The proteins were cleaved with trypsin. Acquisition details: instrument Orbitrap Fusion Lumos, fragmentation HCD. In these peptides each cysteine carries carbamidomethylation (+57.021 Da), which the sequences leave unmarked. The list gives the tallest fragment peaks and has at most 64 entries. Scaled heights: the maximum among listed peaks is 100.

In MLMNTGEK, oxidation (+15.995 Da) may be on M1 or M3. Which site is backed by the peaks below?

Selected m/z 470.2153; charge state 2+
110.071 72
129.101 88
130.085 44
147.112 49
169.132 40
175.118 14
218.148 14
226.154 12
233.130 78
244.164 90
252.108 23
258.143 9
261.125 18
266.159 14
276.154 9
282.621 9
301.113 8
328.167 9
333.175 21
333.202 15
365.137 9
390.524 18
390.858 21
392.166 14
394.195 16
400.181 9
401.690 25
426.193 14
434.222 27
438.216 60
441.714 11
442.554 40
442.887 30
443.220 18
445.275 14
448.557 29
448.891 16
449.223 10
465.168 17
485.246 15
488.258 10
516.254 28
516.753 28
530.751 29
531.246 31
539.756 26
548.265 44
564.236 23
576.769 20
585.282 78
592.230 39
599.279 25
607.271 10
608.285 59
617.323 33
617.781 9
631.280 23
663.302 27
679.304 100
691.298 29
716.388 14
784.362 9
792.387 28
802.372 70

With the modification on M1 there is a fit to b2 at 261.125, y6 at 679.304 and y7 at 792.387; with it on M3 there is not. The modification is assigned to M1: M[+15.9949]LMNTGEK.

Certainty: 0.99
Fragment annotation: 129.101 is y1-18, 130.085 is y1-17, 147.112 is y1, 233.130 is a2, 258.143 is y2-18, 261.125 is b2, 276.154 is y2, 328.167 is b3-64, 333.175 is y3, 392.166 is b3, 434.222 is y4, 438.216 is precursor-64^2+, 548.265 is y5, 679.304 is y6, 792.387 is y7